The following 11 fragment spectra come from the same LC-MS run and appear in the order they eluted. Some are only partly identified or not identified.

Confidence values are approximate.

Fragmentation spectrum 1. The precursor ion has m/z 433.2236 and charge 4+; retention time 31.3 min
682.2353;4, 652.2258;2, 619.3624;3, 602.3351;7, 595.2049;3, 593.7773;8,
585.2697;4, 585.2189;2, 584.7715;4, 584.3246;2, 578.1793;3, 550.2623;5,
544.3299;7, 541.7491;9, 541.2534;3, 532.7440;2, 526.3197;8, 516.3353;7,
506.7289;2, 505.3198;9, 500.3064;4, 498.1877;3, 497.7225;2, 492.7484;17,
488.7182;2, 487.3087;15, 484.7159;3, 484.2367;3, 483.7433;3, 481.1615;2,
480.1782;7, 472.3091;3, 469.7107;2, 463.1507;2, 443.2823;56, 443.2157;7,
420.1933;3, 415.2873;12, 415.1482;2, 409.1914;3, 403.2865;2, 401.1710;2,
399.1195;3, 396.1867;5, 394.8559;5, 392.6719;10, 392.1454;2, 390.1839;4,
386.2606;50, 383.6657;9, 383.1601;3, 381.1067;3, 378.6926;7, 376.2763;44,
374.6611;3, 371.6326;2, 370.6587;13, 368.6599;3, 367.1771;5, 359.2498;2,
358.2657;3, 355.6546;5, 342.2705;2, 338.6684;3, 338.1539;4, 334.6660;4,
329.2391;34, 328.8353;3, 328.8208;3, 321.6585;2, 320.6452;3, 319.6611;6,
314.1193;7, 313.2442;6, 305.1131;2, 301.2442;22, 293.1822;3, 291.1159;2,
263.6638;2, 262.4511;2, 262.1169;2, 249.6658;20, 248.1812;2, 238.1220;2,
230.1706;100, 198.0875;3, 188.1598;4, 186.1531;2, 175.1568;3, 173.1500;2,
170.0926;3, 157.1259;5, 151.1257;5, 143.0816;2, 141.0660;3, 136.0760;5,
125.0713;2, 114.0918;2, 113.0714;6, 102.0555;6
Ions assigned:
- 376.28: y1
- 505.32: y2
- 619.36: y3
- 443.22: y5²⁺
- 492.75: y6²⁺
- 550.26: y7²⁺
- 593.78: y8²⁺
- 329.24: b1
- 386.26: b2
- 443.28: b3
- 544.33: b4
- 359.25: y1-NH3
- 487.31: y2-H2O
- 602.34: y3-NH3
- 483.74: y6-H2O²⁺
- 484.24: y6-NH3²⁺
- 541.25: y7-H2O²⁺
- 541.75: y7-NH3²⁺
- 584.77: y8-H2O²⁺
- 585.27: y8-NH3²⁺
- 526.32: b4-H2O
- 301.24: a1
- 358.27: a2
- 415.29: a3
- 516.34: a4
- 381.11: internal-E(ca)VN
- 480.18: internal-VE(ca)VN
- 481.16: internal-DVE(ca)V
- 102.06: imm E
- 230.17: intact tag
Best match: (tmt)-VGGTSDVEVNEK(tmt) plus a calcium ion in place of two protons (+37.947 Da), site not determined
Estimated probability: 0.90
Observed mass: 1728.865 Da

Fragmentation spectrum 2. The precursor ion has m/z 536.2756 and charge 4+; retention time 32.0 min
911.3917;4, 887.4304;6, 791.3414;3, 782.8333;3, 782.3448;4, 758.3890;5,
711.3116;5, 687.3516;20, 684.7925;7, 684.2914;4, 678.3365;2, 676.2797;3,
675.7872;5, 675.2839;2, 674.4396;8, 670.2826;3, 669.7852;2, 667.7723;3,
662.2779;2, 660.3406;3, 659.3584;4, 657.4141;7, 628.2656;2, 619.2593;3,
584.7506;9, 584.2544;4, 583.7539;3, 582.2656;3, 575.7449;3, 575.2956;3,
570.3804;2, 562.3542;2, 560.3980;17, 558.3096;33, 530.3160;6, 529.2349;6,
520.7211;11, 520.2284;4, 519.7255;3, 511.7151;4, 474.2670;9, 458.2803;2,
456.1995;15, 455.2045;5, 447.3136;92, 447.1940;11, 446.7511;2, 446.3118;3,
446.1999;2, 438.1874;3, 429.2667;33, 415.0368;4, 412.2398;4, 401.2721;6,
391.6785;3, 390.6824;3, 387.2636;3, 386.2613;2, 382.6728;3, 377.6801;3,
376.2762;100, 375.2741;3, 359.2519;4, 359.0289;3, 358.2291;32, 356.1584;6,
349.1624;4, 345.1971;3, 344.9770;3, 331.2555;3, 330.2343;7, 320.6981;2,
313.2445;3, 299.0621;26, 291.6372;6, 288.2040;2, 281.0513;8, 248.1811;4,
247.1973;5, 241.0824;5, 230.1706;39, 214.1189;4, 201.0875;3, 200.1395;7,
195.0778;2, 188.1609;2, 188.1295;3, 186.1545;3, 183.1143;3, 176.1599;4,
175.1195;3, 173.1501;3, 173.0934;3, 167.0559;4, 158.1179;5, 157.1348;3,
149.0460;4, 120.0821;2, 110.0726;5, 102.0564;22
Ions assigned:
- 376.28: y1
- 447.31: y2
- 560.40: y3
- 674.44: y4
- 358.23: b1
- 429.27: b2
- 582.27: b3
- 711.31: b4
- 782.34: b5
- 911.39: b6
- 359.25: y1-NH3
- 657.41: y4-NH3
- 412.24: b2-NH3
- 330.23: a1
- 401.27: a2
- 173.09: internal-EA-CO
- 201.09: internal-EA
- 214.12: internal-NV
- 102.06: imm E
- 230.17: intact tag
Best match: (tmt)-QAEEAEEQSNVNLAK(tmt) with an aluminium ion in place of three protons (+23.958 Da) (unlocalised)
Estimated probability: 0.90
Observed mass: 2141.073 Da

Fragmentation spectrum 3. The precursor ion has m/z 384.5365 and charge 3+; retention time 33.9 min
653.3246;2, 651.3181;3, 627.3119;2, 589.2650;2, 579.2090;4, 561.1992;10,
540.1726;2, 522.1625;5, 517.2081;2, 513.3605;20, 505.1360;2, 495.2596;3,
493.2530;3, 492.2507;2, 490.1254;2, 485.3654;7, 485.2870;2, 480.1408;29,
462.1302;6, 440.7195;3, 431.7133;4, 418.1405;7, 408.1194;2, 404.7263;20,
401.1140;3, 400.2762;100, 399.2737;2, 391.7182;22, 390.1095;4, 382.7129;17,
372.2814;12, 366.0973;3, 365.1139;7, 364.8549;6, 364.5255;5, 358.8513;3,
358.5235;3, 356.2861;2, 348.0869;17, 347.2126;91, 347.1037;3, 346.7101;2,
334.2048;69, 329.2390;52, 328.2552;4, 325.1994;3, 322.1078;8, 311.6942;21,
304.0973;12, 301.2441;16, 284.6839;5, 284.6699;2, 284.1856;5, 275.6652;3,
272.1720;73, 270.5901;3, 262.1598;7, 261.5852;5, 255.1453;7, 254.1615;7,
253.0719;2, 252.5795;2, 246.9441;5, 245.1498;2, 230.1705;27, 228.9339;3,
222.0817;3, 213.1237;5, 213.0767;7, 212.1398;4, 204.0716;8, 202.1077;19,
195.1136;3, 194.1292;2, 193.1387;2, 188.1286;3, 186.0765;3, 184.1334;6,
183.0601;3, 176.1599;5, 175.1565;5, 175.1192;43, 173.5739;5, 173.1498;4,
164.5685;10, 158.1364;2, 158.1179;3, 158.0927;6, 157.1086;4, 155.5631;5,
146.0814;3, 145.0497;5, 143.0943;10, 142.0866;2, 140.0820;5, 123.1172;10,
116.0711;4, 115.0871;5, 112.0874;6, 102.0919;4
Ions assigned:
- 175.12: y1
- 272.17: y2
- 213.08: y3²⁺
- 540.17: y4
- 270.59: y4²⁺
- 329.24: b1
- 400.28: b2
- 513.36: b3
- 157.11: y1-H2O
- 158.09: y1-NH3
- 254.16: y2-H2O
- 255.15: y2-NH3
- 408.12: y3-NH3
- 204.07: y3-H2O²⁺
- 522.16: y4-H2O
- 261.59: y4-H2O²⁺
- 301.24: a1
- 372.28: a2
- 485.37: a3
- 112.09: imm R-NH3
- 230.17: intact tag
Best match: (tmt)-VAIVDDPR plus a calcium ion in place of two protons (+37.947 Da), site not determined
Estimated probability: 0.90
Observed mass: 1150.588 Da

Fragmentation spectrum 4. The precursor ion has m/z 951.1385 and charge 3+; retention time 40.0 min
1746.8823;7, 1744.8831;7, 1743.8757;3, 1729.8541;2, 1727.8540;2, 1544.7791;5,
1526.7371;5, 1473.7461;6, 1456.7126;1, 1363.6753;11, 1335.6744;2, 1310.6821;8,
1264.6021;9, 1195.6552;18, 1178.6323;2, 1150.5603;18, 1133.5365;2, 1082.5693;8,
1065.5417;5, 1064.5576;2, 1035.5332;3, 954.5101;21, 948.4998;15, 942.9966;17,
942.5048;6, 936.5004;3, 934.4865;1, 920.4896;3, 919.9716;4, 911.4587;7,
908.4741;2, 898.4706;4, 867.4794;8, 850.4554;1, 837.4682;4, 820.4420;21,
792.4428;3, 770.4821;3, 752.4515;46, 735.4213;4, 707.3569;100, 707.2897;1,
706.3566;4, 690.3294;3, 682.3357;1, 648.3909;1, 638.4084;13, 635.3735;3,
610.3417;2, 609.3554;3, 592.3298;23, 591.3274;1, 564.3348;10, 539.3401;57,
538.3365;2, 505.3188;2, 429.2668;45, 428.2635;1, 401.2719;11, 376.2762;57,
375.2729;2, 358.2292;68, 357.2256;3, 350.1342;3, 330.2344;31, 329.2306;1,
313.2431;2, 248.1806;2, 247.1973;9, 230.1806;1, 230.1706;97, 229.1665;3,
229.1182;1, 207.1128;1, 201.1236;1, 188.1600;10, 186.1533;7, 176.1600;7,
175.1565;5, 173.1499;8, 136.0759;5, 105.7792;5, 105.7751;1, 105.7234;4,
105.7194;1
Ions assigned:
- 358.23: b1
- 429.27: b2
- 592.33: b3
- 707.36: b4
- 820.44: b5
- 948.50: b6
- 1035.53: b7
- 1150.56: b8
- 1264.60: b9
- 690.33: b4-NH3
- 1133.54: b8-NH3
- 330.23: a1
- 401.27: a2
- 564.33: a3
- 792.44: a5
- 350.13: internal-AYD
- 136.08: imm Y
- 230.17: intact tag
Best match: (tmt)-QAYDLQSDNMYK(tmt)SDLQWMR via the M+1 peak
Estimated probability: 0.98
Formula: C119[13C]8H194N30[15N]2O38S2 | Observed mass: 2850.394 Da (M+1 peak) | Residues the ladder does not order: M10-R19

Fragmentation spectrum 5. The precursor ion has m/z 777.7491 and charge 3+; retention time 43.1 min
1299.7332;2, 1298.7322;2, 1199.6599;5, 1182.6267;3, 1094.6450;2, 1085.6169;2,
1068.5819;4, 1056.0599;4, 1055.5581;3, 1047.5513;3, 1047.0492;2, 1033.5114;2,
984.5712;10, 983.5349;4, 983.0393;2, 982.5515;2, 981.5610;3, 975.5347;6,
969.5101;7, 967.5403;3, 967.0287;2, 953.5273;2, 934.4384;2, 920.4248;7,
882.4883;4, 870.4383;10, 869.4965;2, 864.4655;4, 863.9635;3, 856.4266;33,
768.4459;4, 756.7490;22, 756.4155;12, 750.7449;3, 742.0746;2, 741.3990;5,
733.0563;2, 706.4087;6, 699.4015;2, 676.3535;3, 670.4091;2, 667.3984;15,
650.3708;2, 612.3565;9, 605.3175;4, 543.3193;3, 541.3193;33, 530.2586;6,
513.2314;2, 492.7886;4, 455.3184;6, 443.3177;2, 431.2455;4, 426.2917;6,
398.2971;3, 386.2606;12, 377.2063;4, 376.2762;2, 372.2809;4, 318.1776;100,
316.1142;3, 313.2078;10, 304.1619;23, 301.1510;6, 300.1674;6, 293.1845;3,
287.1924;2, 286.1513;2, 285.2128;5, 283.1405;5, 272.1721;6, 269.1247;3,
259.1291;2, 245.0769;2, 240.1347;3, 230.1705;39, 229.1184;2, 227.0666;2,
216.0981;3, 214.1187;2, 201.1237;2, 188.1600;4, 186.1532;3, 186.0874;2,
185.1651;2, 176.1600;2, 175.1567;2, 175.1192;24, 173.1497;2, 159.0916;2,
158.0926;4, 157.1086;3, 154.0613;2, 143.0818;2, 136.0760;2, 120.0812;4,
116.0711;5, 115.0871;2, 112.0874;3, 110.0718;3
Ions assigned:
- 175.12: y1
- 318.18: y2
- 530.26: y4
- 984.57: y6
- 492.79: y6²⁺
- 1085.62: y7
- 1199.66: y8
- 1298.73: y9
- 706.41: y10²⁺
- 863.96: y13²⁺
- 377.21: b1
- 605.32: b3
- 676.35: b4
- 920.42: b6
- 1033.51: b7
- 157.11: y1-H2O
- 158.09: y1-NH3
- 300.17: y2-H2O
- 301.15: y2-NH3
- 513.23: y4-NH3
- 967.54: y6-NH3
- 1068.58: y7-NH3
- 1182.63: y8-NH3
- 969.51: y15-NH3²⁺
- 426.29: b2-CH4SO
- 541.32: b3-CH4SO
- 612.36: b4-CH4SO
- 741.40: b5-CH4SO
- 856.43: b6-CH4SO
- 756.42: precursor-CH4SO³⁺
- 316.11: internal-DAE
- 667.40: internal-PK(tmt)PD
- 670.41: internal-NTPK(tmt)
- 112.09: imm R-NH3
- 230.17: intact tag
- 756.75: precursor-CH4SO³⁺+i
- 864.47: y13²⁺+i
- 1299.73: y9+i
Best match: (tmt)-M(ox)LDAEDIVNTPK(tmt)PDE(me)R
Estimated probability: 0.90
Formula: C94[13C]8H169N23[15N]2O34S | Mass error: +2.6 ppm | Observed mass: 2330.225 Da | Residues the ladder does not order: L2-D3, E5-D6, P11-K12, P13-D14

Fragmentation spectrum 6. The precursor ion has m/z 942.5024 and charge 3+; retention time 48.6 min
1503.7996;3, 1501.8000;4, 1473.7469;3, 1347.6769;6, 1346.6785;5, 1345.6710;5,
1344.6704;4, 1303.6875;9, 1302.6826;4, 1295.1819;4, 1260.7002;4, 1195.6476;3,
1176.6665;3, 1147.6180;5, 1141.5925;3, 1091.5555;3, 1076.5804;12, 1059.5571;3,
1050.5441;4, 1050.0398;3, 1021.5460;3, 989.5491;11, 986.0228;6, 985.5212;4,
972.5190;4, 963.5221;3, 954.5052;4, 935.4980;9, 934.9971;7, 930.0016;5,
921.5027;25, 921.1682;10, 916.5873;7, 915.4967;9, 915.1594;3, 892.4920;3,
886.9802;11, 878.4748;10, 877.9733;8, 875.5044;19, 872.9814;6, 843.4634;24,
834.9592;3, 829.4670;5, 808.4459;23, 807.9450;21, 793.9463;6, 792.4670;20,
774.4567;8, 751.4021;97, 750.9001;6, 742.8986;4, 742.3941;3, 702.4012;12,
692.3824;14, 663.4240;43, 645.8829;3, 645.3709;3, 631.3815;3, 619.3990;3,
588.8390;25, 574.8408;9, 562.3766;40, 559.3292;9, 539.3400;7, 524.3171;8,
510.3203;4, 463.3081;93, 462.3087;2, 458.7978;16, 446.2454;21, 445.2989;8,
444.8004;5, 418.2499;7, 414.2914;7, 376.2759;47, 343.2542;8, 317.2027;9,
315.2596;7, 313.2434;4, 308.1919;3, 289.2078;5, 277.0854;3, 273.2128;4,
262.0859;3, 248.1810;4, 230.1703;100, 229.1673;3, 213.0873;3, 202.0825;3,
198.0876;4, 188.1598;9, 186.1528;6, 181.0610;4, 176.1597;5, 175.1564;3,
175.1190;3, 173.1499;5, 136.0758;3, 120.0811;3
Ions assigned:
- 376.28: y1
- 463.31: y2
- 562.38: y3
- 663.42: y4
- 792.47: y5
- 317.20: b1
- 446.25: b2
- 559.33: b3
- 916.59: b4
- 458.80: b4²⁺
- 524.32: b5²⁺
- 1176.67: b6
- 588.84: b6²⁺
- 1501.80: b9
- 751.40: b9²⁺
- 807.95: b10²⁺
- 843.46: b11²⁺
- 886.98: b12²⁺
- 445.30: y2-H2O
- 774.46: y5-H2O
- 875.50: y6-CH4SO
- 989.55: y7-CH4SO
- 1076.58: y8-CH4SO
- 1147.62: y9-CH4SO
- 1260.70: y10-CH4SO
- 742.39: b9-H2O²⁺
- 877.97: b12-H2O²⁺
- 935.00: b13-H2O²⁺
- 289.21: a1
- 418.25: a2
- 921.17: precursor-CH4SO³⁺
- 202.08: internal-SN
- 262.09: internal-NM(ox)
- 277.09: internal-M(ox)E
- 230.17: intact tag
- 742.90: b9-H2O²⁺+i
- 808.45: b10²⁺+i
- 878.47: b12-H2O²⁺+i
- 921.50: precursor-CH4SO³⁺+i
- 935.50: b13-H2O²⁺+i
Best match: (tmt)-SELK(tmt)MEID(-h2o)DLASNM(ox)ETVSK(tmt)
Estimated probability: 0.45
Not ruled out: (tmt)-SELK(tmt)MEIDD(-h2o)LASNM(ox)ETVSK(tmt) - 0.45
Same sequence; the site is what is uncertain.
Observed mass: 2824.485 Da

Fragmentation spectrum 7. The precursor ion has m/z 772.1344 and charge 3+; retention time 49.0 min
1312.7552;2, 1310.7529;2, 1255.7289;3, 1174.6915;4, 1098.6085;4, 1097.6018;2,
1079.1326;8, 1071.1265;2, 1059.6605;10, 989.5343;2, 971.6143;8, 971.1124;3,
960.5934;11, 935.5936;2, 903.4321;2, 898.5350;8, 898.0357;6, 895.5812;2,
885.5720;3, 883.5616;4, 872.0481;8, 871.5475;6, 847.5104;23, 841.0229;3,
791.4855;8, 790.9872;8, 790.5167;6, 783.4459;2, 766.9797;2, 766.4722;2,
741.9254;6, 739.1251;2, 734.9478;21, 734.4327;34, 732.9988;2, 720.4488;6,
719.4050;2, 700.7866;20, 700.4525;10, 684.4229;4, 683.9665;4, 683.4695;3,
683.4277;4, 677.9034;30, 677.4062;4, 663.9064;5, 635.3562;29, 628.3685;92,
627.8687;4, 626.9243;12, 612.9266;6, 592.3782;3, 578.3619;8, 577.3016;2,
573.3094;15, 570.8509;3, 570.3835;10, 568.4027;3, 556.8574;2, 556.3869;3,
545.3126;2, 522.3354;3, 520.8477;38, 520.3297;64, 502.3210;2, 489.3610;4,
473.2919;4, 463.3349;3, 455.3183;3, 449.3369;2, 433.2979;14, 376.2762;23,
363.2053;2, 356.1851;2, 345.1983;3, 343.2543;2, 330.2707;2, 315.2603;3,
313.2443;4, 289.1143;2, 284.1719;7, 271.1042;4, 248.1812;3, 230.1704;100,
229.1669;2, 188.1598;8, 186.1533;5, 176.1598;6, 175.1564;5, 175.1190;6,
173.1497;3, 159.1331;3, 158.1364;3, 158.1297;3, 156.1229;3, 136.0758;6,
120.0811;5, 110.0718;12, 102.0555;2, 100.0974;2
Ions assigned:
- 376.28: y1
- 433.30: y2
- 520.33: y3
- 635.36: y4
- 734.43: y5
- 847.51: y6
- 960.59: y7
- 1059.66: y8
- 1174.69: y9
- 766.47: y10²⁺
- 871.55: y12²⁺
- 345.20: b1
- 573.31: b2
- 783.45: b4
- 570.85: b5²⁺
- 1255.73: b6
- 628.37: b6²⁺
- 677.90: b7²⁺
- 790.99: b9²⁺
- 898.04: b11²⁺
- 502.32: y3-H2O
- 545.31: a2
- 473.29: internal-K(tmt)D
- 568.40: internal-PLK(tmt)
- 683.43: internal-PLK(tmt)D
- 895.58: internal-PLK(tmt)DVI
- 230.17: intact tag
- 766.98: y10²⁺+i
- 791.49: b9²⁺+i
- 872.05: y12²⁺+i
- 898.54: b11²⁺+i
Best match: (tmt)-DK(succ)PLK(tmt)DVIIVDSGK(tmt)
Estimated probability: 0.90
Formula: C96[13C]12H183N20[15N]3O31 | Mass error: +2.1 ppm | Observed mass: 2313.381 Da | Residues the ladder does not order: P3-L4

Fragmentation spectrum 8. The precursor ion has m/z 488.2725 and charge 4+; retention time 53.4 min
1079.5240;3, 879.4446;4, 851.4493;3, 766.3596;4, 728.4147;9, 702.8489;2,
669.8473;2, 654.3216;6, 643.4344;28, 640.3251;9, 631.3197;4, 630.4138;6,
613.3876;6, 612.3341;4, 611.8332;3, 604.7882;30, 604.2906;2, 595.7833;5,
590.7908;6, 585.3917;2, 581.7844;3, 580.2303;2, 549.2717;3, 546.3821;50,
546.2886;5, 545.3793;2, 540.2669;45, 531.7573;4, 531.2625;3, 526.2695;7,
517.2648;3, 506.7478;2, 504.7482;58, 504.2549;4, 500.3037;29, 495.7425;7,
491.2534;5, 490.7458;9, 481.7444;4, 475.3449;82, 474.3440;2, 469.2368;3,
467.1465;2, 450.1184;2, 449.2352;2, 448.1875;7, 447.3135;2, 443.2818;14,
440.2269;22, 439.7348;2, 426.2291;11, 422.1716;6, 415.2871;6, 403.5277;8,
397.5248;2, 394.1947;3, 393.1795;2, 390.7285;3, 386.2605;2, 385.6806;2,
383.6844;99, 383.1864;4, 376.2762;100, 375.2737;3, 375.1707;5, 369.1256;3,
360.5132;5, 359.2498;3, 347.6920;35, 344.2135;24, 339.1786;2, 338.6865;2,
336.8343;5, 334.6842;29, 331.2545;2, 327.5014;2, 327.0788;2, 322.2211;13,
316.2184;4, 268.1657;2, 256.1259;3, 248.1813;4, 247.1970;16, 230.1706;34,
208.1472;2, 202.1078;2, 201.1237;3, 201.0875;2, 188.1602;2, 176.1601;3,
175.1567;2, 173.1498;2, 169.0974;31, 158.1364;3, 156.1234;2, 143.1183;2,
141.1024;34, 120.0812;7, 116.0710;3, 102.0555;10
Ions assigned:
- 376.28: y1
- 475.34: y2
- 546.38: y3
- 643.43: y4
- 322.22: y4²⁺
- 344.21: b1
- 443.28: b2
- 500.30: b3
- 613.39: b4
- 766.36: b5
- 879.44: b6
- 1079.52: b8
- 359.25: y1-NH3
- 316.22: a1
- 415.29: a2
- 585.39: a4
- 851.45: a6
- 268.17: internal-VPA
- 467.15: internal-D(ca)IEA
- 102.06: imm E
- 230.17: intact tag
Best match: (tmt)-NVGLDIEAEVPAVK(tmt) and a calcium ion in place of two protons (+37.947 Da), position not fixed by the fragments
Estimated probability: 0.90
Observed mass: 1949.061 Da

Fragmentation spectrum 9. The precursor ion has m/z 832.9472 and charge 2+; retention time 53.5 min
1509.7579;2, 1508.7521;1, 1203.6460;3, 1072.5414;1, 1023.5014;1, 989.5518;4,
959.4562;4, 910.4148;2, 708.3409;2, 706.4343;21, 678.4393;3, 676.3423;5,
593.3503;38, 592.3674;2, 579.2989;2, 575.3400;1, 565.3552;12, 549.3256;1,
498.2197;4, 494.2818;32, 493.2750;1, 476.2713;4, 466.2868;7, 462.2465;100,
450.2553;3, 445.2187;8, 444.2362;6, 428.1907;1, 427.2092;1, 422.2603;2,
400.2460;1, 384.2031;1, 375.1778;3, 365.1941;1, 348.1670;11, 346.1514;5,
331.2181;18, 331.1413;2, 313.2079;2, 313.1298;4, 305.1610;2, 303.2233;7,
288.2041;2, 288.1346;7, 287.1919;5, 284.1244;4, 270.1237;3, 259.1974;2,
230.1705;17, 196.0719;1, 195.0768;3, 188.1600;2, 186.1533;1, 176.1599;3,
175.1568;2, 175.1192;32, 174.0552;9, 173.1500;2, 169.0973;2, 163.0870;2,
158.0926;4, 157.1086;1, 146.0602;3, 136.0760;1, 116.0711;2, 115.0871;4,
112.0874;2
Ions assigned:
- 175.12: y1
- 365.19: y2
- 462.25: y3
- 676.34: y5
- 959.46: y8
- 1072.54: y9
- 331.22: b1
- 494.28: b2
- 593.35: b3
- 706.43: b4
- 989.55: b7
- 1203.65: b9
- 157.11: y1-H2O
- 158.09: y1-NH3
- 348.17: y2-NH3
- 444.24: y3-H2O
- 445.22: y3-NH3
- 476.27: b2-H2O
- 575.34: b3-H2O
- 303.22: a1
- 466.29: a2
- 565.36: a3
- 678.44: a4
- 169.10: internal-PA
- 284.12: internal-PAD
- 288.13: internal-PW(kyn)
- 498.22: internal-PADVD
- 112.09: imm R-NH3
- 136.08: imm Y
- 230.17: intact tag
Best match: (tmt)-TYVLPADVDPW(kyn)R
Estimated probability: 0.90
Formula: C74[13C]4H118N17[15N]O22 | Mass error: +1.6 ppm | Observed mass: 1663.880 Da | Residues the ladder does not order: P5-D7, V8-D9

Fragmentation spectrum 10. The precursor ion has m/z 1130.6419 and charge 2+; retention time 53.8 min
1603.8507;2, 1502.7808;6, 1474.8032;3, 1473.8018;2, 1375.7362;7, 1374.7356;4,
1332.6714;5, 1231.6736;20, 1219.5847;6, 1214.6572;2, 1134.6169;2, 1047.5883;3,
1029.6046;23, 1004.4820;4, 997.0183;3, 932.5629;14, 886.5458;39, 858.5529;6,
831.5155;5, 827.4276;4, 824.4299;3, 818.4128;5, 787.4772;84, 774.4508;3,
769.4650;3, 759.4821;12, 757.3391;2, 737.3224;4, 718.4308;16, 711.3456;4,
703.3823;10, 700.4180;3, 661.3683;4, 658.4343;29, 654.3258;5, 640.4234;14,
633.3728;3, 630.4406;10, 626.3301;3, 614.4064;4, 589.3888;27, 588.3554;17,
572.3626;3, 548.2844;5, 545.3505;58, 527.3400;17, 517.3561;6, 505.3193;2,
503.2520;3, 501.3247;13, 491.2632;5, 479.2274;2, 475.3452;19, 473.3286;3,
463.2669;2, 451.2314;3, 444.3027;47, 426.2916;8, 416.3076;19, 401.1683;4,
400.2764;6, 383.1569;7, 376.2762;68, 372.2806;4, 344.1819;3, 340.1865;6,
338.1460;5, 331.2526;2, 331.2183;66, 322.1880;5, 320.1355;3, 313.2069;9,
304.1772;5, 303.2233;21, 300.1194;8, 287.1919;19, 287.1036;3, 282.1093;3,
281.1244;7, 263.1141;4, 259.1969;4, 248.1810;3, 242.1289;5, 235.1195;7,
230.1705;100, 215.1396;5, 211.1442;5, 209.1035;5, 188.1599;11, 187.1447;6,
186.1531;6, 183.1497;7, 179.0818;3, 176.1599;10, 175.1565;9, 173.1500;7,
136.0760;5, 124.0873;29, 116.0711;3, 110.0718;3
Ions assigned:
- 376.28: y1
- 475.35: y2
- 589.39: y3
- 718.43: y4
- 831.52: y5
- 932.56: y6
- 1047.59: y7
- 1134.62: y8
- 1231.67: y9
- 1374.74: y10
- 1473.80: y11
- 331.22: b1
- 444.30: b2
- 545.35: b3
- 658.43: b4
- 787.48: b5
- 886.55: b6
- 1029.60: b7
- 572.36: y3-NH3
- 700.42: y4-H2O
- 1214.66: y9-NH3
- 426.29: b2-H2O
- 527.34: b3-H2O
- 640.42: b4-H2O
- 769.47: b5-H2O
- 303.22: a1
- 416.31: a2
- 517.36: a3
- 630.44: a4
- 759.48: a5
- 858.55: a6
- 187.14: internal-IT-CO
- 215.14: internal-IT
- 282.11: internal-PSD-H2O
- 300.12: internal-PSD
- 340.19: internal-VE(me)P
- 344.18: internal-TLE
- 401.17: internal-PSDT
- 230.17: intact tag
- 1375.74: y10+i
- 1474.80: y11+i
Best match: (tmt)-TITLEVE(me)PSDTIENVK(tmt)
Estimated probability: 0.90
Formula: C94[13C]8H172N20[15N]2O34 | Mass error: +3.4 ppm | Observed mass: 2259.269 Da | Residues the ladder does not order: none

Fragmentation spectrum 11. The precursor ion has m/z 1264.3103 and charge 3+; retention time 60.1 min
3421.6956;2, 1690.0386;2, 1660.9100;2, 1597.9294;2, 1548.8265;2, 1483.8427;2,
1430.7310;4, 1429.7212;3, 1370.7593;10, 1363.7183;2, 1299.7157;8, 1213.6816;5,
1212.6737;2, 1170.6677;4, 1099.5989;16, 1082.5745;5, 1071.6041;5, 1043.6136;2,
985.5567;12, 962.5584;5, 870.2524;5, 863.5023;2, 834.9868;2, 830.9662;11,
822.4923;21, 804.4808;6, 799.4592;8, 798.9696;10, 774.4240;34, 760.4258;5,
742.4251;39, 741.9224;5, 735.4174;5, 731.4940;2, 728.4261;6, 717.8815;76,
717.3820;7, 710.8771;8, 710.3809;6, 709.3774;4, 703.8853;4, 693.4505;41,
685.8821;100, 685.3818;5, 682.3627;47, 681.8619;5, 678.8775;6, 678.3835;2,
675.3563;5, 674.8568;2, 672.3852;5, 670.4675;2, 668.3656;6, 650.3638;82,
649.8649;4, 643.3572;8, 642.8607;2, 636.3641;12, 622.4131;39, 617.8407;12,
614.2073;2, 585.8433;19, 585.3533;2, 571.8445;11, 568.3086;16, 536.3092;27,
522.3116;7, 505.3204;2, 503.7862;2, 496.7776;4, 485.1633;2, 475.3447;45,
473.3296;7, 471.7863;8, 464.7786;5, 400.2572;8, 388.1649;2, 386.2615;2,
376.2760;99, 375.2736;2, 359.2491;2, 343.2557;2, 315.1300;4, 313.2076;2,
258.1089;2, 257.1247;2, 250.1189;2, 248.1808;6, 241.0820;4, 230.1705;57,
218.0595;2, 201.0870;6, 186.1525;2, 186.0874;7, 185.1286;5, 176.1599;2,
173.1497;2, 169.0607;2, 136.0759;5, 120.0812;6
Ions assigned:
- 376.28: y1
- 475.34: y2
- 622.41: y3
- 693.45: y4
- 822.49: y5
- 985.56: y6
- 1099.60: y7
- 1212.67: y8
- 863.50: b3
- 496.78: b4²⁺
- 568.31: b5²⁺
- 617.84: b6²⁺
- 1363.72: b7
- 682.36: b7²⁺
- 717.88: b8²⁺
- 774.42: b9²⁺
- 1660.91: b10
- 830.97: b10²⁺
- 359.25: y1-NH3
- 804.48: y5-H2O
- 1082.57: y7-NH3
- 670.47: b2-CH4SO
- 1071.60: b5-CH4SO
- 1299.72: b7-CH4SO
- 1370.76: b8-CH4SO
- 1483.84: b9-CH4SO
- 185.13: internal-AL
- 186.09: internal-GQ
- 201.09: internal-EA
- 218.06: internal-GC(cam)
- 257.12: internal-AGQ
- 258.11: internal-QE
- 315.13: internal-GQE
- 388.16: internal-C(cam)IN
- 120.08: imm F
- 136.08: imm Y
- 230.17: intact tag
Best match: (tmt)-M(ox)K(tmt)EEE(me)VEALLAGQEDSNGC(cam)INYEAFVK(tmt)
Estimated probability: 0.45
Not ruled out: (tmt)-M(ox)K(tmt)EE(me)EVEALLAGQEDSNGC(cam)INYEAFVK(tmt) - 0.35; (tmt)-M(ox)K(tmt)E(me)EEVEALLAGQEDSNGC(cam)INYEAFVK(tmt) - 0.05
Same sequence; the site is what is uncertain.
Observed mass: 3789.909 Da

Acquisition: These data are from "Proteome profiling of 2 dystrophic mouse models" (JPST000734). The analysed material came from Mus musculus. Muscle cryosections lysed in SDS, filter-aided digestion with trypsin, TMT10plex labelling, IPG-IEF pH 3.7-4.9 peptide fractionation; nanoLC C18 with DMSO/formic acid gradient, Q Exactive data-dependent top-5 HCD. Experimental condition: strain: C57BL/6 background; material: tibialis anterior muscle; health: mixed: healthy and Duchenne muscular dystrophy models; multiplexed genotypes: wild type, mdx, mdx52 (3 mice each); fraction: IEF fraction 29. The digest was prepared with trypsin. Fragmentation by HCD; spectra measured on Q Exactive.